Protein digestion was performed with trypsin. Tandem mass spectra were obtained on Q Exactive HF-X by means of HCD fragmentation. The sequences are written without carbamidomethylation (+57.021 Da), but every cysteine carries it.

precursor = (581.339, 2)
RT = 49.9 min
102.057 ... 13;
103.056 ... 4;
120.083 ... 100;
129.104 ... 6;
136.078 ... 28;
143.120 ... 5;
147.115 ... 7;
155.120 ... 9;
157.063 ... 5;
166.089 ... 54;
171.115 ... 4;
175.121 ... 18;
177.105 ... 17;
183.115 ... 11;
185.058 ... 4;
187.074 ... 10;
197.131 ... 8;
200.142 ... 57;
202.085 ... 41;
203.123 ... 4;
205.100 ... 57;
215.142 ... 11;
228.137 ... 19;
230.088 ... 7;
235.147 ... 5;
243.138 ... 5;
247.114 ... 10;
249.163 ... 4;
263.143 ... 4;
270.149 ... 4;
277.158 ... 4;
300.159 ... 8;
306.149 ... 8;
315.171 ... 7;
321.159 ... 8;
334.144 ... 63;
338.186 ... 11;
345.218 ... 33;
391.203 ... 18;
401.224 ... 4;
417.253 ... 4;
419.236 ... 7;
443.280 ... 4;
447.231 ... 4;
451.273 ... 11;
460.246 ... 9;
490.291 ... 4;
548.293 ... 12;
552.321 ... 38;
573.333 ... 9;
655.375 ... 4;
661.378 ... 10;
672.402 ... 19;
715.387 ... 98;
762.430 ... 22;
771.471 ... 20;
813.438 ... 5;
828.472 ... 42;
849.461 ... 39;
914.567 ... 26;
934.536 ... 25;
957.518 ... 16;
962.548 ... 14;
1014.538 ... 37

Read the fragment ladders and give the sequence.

The uncharged mass of the precursor at m/z 581.339 (2+) is 1160.663 Da.

y ladder as read from the C-terminus, with water plus a proton (19.018) as the base:
y1 147.115: +128.097 = K
y3 345.218: +198.103 = a mass that would fit P + T
y4 460.246: +115.028 = D
y5 573.333: +113.087 = L/I
y6 672.402: +99.069 = V
y7 771.471: +99.069 = V
y8 934.536: +163.065 = Y
Remaining mass between the last y ion and MH+: 227.13 = a mass that would fit A + R, or L/I + N, or Q + V

b series, reading in from the N-terminus, initial value a proton (1.007):
b2 228.137: +227.130 = a mass that would fit A + R, or L/I + N, or Q + V
b3 391.203: +163.066 = Y

What the steps support is <gap 227.130>YVVLD<gap 198.103>K; they leave the rest open. Each L may be isoleucine.

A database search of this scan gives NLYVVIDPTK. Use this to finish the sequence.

NL weighs 227.127, for the gap of 227.130.
PT weighs 198.100, for the gap of 198.103.
Total: 1160.644 Da calculated, 1160.663 Da from the precursor.

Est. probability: 99%
Assignments: 129.104 y1-H2O, 136.078 Y immonium, 147.115 y1, 200.142 a2, 228.137 b2, 345.218 y3, 391.203 b3, 460.246 y4, 573.333 y5, 655.375 y6-NH3, 672.402 y6, 771.471 y7, 934.536 y8
Probably co-isolated: FGEIYTIYR (2+), giving 175.121 y1, 205.100 b2, 334.144 b3, 338.186 y2, 447.231 b4, 451.273 y3, 552.321 y4, 715.387 y5, 828.472 y6, 957.518 y7, 1014.538 y8